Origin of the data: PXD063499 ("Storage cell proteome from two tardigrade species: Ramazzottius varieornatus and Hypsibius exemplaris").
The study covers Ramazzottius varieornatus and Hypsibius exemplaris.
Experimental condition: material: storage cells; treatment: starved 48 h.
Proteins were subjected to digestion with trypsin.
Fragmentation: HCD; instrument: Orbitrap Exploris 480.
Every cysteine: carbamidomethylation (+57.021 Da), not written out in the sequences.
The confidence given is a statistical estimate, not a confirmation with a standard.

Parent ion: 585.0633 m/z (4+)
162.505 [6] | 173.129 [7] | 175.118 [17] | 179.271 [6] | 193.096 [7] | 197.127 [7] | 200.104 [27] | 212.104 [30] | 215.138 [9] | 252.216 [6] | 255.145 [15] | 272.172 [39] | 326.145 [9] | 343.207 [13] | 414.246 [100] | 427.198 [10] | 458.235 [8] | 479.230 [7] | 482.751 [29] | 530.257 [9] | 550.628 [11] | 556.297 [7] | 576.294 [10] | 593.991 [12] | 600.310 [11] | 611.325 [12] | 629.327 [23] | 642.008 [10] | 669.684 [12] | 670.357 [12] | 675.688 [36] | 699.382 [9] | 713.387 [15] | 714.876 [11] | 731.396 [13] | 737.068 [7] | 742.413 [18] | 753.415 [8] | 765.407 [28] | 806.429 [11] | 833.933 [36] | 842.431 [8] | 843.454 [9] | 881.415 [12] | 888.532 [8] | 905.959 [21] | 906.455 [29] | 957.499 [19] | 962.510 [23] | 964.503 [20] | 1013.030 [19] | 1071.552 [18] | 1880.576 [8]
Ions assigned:
- y1 +R, 175.118
- y2 +P, 272.172
- y3 +A, 343.207
- y4 +A, 414.246
- y7 +DGI, 699.382
- y13^2+, 714.876
- y14^2+ +T, 765.407
- y15^2+ +H, 833.933
- y15^3+, 556.297
- y16^3+ +I, 593.991
- y19^2+ +TGS, 1013.030
- y19^3+, 675.688
- y20^3+ +L, 713.387
- y21^3+ +A, 737.068
- b3 +GAA, 200.104
- b18^2+, 905.959
- b19^2+ +I, 962.510
- b19^3+, 642.008
- y2-17, 255.145
- int. LT-18, 197.127
- int. LT, 215.138
- b18^2+ isotope, 906.455
Match: GAALTGSIHTIRPAYEDGIAAPR (99%)
Molecular formula: C102H165N31O32 | Backbone bonds with an ion: 13 of 22 | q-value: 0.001 | Measured neutral mass: 2336.224 Da | Order not shown by the fragments: G1-A2, T5-S7, I11-E16, D17-G18